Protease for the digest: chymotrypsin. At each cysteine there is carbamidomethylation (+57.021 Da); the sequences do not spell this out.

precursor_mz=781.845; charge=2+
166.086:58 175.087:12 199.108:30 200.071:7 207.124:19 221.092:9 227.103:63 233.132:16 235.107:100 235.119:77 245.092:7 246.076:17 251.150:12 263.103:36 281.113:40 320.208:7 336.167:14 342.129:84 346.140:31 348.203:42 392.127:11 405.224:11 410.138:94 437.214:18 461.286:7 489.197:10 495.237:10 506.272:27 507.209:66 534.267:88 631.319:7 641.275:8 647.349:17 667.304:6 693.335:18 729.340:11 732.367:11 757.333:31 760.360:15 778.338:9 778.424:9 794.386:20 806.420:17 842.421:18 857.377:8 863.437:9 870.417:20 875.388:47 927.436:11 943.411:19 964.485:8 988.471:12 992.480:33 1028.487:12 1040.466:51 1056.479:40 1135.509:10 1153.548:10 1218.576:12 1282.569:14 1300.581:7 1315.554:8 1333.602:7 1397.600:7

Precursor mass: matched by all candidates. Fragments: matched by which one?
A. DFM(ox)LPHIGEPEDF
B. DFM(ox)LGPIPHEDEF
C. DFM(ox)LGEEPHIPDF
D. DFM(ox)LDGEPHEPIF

DFM(ox)LPHIGEPEDF, labeled A.

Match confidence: secure, 99%
What each peak is:
m/z 235.107: a2
m/z 410.138: b3
m/z 534.267: int PHIGE
m/z 342.129: int PED
m/z 235.119: int PH
m/z 507.209: y4
m/z 227.103: int EP
m/z 166.086: y1
m/z 1040.466: y9
m/z 348.203: int LPH
m/z 1056.479: b9
m/z 281.113: y2
m/z 263.103: b2
m/z 992.480: b9-CH4SO
m/z 757.333: b6
m/z 346.140: b3-CH4SO
m/z 199.108: int EP-CO
m/z 870.417: b7
m/z 207.124: int PH-CO
m/z 943.411: y8
m/z 693.335: b6-CH4SO
m/z 437.214: int HIGE
m/z 842.421: a7
m/z 806.420: b7-CH4SO
m/z 1282.569: b11
m/z 251.150: int HI
m/z 1028.487: a9
m/z 1218.576: b11-CH4SO
m/z 392.127: b3-H2O
m/z 927.436: b8
m/z 405.224: int PHIG
m/z 729.340: a6
m/z 1135.509: b10-H2O
m/z 495.237: int M(ox)LPH
m/z 1153.548: b10
m/z 489.197: y4-H2O
m/z 863.437: b8-CH4SO
m/z 1397.600: b12
m/z 1333.602: b12-CH4SO
m/z 631.319: int PHIGEP
m/z 245.092: b2-H2O
m/z 461.286: int LPHI
m/z 1300.581: y11